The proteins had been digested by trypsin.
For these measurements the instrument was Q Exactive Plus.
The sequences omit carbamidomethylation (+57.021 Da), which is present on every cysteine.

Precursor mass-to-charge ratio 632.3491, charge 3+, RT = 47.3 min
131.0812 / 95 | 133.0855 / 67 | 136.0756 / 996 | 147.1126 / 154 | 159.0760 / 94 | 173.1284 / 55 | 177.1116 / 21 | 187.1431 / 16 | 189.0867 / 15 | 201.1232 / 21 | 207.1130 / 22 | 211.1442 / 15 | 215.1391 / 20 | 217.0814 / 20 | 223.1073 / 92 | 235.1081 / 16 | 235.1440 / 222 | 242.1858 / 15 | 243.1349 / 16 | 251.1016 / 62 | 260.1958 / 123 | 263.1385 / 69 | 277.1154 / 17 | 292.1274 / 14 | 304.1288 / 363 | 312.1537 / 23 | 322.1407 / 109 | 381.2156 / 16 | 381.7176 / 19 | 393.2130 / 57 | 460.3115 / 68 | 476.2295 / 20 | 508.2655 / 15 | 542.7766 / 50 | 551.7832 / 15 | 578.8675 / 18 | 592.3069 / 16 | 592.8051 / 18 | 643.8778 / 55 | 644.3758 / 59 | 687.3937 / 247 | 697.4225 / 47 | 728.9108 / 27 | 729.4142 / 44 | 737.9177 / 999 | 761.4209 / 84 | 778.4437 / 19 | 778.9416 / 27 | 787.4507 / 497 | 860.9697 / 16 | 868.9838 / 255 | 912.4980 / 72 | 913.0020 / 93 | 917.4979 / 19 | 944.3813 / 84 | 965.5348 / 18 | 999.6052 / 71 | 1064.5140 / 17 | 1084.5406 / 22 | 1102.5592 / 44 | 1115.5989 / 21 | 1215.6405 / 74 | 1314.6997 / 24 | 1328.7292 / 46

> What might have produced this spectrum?
* ASYVTSMRPISLESLIK (secure)

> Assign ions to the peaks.
147.1126 → y1
260.1958 → y2
187.1431 → y3^2+
460.3115 → y4
999.6052 → y9
643.8778 → y11^2+
687.3937 → y12^2+
737.9177 → y13^2+
787.4507 → y14^2+
868.9838 → y15^2+
912.4980 → y16^2+
159.0760 → b2
322.1407 → b3
242.1858 → y2-H2O
728.9108 → y13-H2O^2+
778.4437 → y14-H2O^2+
778.9416 → y14-NH3^2+
304.1288 → b3-H2O
131.0812 → a2
173.1284 → internal-VT-CO
189.0867 → internal-TS
201.1232 → internal-VT
211.1442 → internal-PI
215.1391 → internal-LE-CO
217.0814 → internal-ES
223.1073 → internal-SY-CO
235.1440 → internal-YV-CO
243.1349 → internal-LE
251.1016 → internal-SY
263.1385 → internal-YV
476.2295 → internal-TSMR
136.0756 → imm. Y
644.3758 → y11^2+ isotope
729.4142 → y13-H2O^2+ isotope
913.0020 → y16^2+ isotope

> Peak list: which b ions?
b2 and b3.

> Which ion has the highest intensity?
The m/z 737.9177 peak is y13^2+, meaning the last 13 residues (TSMRPISLESLIK), charge 2+.

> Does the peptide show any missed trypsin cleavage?
None were missed.